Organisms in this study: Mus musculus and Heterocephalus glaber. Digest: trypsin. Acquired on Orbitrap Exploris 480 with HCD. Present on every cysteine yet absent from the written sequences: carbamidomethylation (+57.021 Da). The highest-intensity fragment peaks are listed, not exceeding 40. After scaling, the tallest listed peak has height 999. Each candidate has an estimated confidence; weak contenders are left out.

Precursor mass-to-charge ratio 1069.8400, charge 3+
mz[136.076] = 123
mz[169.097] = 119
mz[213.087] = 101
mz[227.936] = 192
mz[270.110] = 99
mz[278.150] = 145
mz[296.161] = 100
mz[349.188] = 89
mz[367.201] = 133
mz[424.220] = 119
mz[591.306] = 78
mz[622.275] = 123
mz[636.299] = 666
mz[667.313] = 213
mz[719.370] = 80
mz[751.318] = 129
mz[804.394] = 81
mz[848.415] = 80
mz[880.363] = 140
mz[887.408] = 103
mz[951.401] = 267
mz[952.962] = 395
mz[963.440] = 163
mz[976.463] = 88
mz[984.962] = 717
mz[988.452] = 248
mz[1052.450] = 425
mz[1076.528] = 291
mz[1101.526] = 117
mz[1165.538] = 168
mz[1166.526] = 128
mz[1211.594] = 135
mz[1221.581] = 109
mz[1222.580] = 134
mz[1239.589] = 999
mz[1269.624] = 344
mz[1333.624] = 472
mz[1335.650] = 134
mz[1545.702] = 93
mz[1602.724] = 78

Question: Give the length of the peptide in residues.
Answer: Peptide length = 29 residues.

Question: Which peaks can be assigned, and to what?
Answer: 622.28 is y5, 751.32 is y6 +E, 880.36 is y7 +E, 951.40 is y8 +A, 1052.45 is y9 +T, 1165.54 is y10 +L, 1333.62 is y12 +PA, 667.31 is y12^2+, 1545.70 is y14 +PD, 1602.72 is y15 +G, 984.96 is y19^2+, 591.31 is b5, 296.16 is b5^2+, 719.37 is b6 +Q, 848.42 is b7 +E, 963.44 is b8 +D, 1076.53 is b9 +L, 1239.59 is b10 +Y, 988.45 is y9-CH4SO, 1101.53 is y10-CH4SO, 1269.62 is y12-CH4SO, 952.96 is y19-CH4SO^2+, 1221.58 is b10-H2O, 1211.59 is a10, 169.10 is int(PA), 213.09 is int(PD), 270.11 is int(GPD), 424.22 is int(PPTAG), 136.08 is immonium Y, 1222.58 is b10-H2O 13C

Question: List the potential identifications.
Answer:
1. KSDLFQEDLYPPTAGPDPALTAEEWM[+15.9949]GGR	0.99

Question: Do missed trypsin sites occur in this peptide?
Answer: Yes; the enzyme missed 1, after K1.

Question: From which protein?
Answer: Coronin (Coro1a, G5BRC3, Heterocephalus glaber), residues 355 to 383.